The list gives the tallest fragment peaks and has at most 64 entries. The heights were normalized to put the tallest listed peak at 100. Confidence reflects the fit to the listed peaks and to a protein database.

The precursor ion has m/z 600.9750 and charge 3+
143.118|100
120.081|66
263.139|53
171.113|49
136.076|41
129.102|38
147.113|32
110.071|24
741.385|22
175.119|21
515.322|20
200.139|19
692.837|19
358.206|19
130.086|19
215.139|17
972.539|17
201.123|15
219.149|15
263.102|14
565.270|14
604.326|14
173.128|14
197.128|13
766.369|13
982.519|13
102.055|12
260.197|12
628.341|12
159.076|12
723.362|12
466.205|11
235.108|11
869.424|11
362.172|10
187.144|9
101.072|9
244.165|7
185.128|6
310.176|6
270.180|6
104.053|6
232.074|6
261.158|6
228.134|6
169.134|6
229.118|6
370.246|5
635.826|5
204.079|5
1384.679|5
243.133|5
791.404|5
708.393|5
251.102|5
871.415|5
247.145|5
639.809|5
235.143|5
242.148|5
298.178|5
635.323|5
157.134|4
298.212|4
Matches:
#1 AVVFDASELQHTDQLK	0.99
Modifications: none
Monoisotopic mass: 1799.9054 Da
Mass error: -1.2 ppm
Matched intensity: 58%
Backbone bonds with an ion: 9 of 15
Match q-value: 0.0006
Order taken from the database: A1-V2, A6-E8, L9-Q10, T12-Q14
Annotated peaks: imm(Q) at 101.072, imm(E) at 102.055, imm(H) at 110.071, imm(F) at 120.081, y1-H2O at 129.102, y1-NH3 at 130.086, a2 at 143.118, y1 at 147.113, internal-AS at 159.076, b2 at 171.113, internal-EL-CO at 215.139, internal-VF-CO at 219.149, internal-FD-CO at 235.108, internal-LQ at 242.148, internal-EL at 243.133, internal-VF at 247.145, y2 at 260.197, internal-FD at 263.102, b3 at 270.180, internal-VFD at 362.172, y3-H2O at 370.246, y5 at 604.326, y11 2+ at 635.323, y11 2+ isotope at 635.826, y12 2+ at 692.837, y6 at 741.385, y13 2+ at 766.369, y8 at 982.519, y12 at 1384.679

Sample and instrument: Proteolytic enzyme: trypsin. MS/MS on Q Exactive, fragmentation by HCD.